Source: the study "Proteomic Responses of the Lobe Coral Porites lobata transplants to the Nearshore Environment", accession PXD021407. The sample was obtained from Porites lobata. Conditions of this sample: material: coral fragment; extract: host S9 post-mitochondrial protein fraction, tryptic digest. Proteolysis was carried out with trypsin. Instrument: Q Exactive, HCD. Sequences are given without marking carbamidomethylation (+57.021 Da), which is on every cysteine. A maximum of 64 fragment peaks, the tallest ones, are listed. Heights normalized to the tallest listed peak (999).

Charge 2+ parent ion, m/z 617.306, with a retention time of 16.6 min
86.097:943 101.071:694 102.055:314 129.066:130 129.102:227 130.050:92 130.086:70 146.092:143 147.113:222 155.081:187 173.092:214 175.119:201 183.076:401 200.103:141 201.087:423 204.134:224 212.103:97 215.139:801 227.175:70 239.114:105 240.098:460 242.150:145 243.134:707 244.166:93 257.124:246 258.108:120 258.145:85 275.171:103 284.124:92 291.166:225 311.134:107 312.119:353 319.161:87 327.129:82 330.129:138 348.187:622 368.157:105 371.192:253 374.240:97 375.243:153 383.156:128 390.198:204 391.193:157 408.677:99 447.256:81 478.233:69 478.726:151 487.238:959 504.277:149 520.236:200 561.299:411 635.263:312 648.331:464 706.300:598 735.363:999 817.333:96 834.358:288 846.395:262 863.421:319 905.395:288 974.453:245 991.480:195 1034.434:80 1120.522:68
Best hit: IEQQSSGGVGSGK
P(correct): 99%
Other possibilities: -
Monoisotopic mass: 1232.5997 Da
Matched intensity: 61%
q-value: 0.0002
Source protein: CAP N-terminal domain-containing protein (PLOB_00022104, A0ABN8NKZ2)
Identified fragments: 86.10 = imm L/I, 101.07 = imm Q, 102.06 = imm E, 129.10 = y1-H2O, 130.09 = y1-NH3, 147.11 = y1, 204.13 = y2, 215.14 = a2, 240.10 = int EQ-H2O, 243.13 = b2, 257.12 = int QQ, 258.11 = int EQ, 291.17 = y3, 348.19 = y4, 371.19 = b3, 447.26 = y5, 487.24 = y11-H2O 2+, 504.28 = y6, 561.30 = y7, 648.33 = y8, 735.36 = y9, 846.40 = y10-NH3, 863.42 = y10, 974.45 = y11-NH3, 991.48 = y11, 1120.52 = y12